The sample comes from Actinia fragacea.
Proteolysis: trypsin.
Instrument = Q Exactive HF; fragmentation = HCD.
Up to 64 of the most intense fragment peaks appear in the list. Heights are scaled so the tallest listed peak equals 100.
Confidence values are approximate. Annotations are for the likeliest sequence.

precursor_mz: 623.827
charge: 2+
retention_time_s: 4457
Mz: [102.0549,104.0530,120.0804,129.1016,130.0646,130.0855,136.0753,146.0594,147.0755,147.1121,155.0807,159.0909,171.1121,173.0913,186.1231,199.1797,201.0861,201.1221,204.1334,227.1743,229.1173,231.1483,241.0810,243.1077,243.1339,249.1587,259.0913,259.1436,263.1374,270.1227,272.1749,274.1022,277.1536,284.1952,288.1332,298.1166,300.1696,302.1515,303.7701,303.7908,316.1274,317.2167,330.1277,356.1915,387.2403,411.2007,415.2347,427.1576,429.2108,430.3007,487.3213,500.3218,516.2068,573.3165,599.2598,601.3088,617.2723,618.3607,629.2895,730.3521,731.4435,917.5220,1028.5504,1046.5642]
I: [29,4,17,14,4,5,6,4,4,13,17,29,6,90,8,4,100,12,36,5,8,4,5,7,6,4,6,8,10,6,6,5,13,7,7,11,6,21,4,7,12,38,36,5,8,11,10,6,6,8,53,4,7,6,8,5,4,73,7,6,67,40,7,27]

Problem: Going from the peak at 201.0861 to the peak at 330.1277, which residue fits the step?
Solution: The match is glutamate (E): gap 129.0416, residue mass 129.0426.

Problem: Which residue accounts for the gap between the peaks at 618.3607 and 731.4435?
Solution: The gap amounts to 113.0828; the matching residue is leucine or isoleucine (L/I) at residue mass 113.0841.

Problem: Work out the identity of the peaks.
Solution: {"201.09": "b2+", "173.09": "a2+", "618.36": "y6+", "731.44": "y7+", "487.32": "y5+", "917.52": "y8+", "317.22": "y3+", "204.13": "y2+", "330.13": "b3+", "159.09": "immonium W", "102.05": "immonium E", "1046.56": "y9+", "302.15": "internal LMG", "129.10": "y1-H2O+", "147.11": "y1+", "316.13": "internal EW", "411.20": "internal EWL-H2O", "298.12": "internal EW-H2O", "415.23": "internal LMGL", "186.12": "y2-H2O+", "430.30": "y4+", "629.29": "b5+", "288.13": "internal EW-CO", "516.21": "b4+", "284.20": "internal GLL", "1028.55": "y9-H2O+", "171.11": "internal GL", "272.17": "internal WL-CO", "259.09": "internal EE", "300.17": "internal WL", "429.21": "internal EWL", "241.08": "internal EE-H2O", "130.09": "y1-NH3+", "227.17": "internal LL", "199.18": "internal LL-CO", "104.05": "immonium M"}

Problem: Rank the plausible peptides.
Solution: AEEWLMGLLGK
Chance of being right: 0.99

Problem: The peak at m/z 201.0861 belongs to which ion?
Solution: m/z 201.0861 corresponds to b2+, i.e. the first 2 residues (AE), charge 1+.

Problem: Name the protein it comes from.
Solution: Uncharacterized protein LOC116300680 isoform X1 (LOC116300680, A0A6P8IFD1, Actinia tenebrosa), residues 467 to 477.